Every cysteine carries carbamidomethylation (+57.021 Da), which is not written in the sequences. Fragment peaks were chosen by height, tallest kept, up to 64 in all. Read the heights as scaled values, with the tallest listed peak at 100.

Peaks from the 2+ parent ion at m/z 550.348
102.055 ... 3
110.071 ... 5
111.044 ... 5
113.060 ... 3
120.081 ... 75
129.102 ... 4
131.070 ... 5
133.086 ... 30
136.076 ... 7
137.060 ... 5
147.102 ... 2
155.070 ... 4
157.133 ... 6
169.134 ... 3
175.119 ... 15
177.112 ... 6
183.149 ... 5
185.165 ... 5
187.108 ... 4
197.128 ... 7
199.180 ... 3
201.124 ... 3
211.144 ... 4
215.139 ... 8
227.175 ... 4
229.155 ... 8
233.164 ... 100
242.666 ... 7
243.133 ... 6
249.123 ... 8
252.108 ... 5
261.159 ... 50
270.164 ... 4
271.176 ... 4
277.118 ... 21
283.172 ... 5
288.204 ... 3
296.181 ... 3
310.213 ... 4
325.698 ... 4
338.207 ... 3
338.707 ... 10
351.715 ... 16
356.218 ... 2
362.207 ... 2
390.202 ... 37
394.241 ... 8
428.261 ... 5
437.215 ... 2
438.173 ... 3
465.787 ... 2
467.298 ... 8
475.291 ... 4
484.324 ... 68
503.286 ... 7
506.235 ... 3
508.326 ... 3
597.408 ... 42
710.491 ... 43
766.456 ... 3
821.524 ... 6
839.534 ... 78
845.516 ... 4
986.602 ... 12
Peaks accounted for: {"233.164": "a2", "839.534": "y7", "120.081": "F immonium", "484.324": "y4", "261.159": "b2", "710.491": "y6", "597.408": "y5", "390.202": "b3", "277.118": "internal FE", "175.119": "y1", "986.602": "y8", "249.123": "internal FE-CO", "467.298": "y4-NH3", "215.139": "internal EI-CO", "242.666": "y4^2+", "197.128": "internal PV", "503.286": "b4", "243.133": "internal EI", "821.524": "y7-H2O", "183.149": "internal LP-CO", "475.291": "a4", "310.213": "internal LPV", "227.175": "internal IL", "211.144": "internal LP", "271.176": "y2-NH3", "199.180": "internal IL-CO", "338.207": "internal EIL-H2O", "169.134": "internal PV-CO", "288.204": "y2", "102.055": "E immonium", "362.207": "a3", "356.218": "internal EIL"}
Best hit: LFEILPVLR, 99%
Modifications: none; Chemical formula: C54H90N12O12; Calculated monoisotopic mass: 1098.6801 Da; Backbone bonds with an ion: 7 of 8; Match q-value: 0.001; Neutral mass: 1098.681 Da

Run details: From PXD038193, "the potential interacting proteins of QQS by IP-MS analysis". Sample organism: Arabidopsis thaliana. Conditions of this sample: material: anthers; time: flower stage 12-15; genotype: wild type; extract: anti-FLAG immunoprecipitation. Digest: trypsin. Instrument: LTQ (fragmentation by HCD).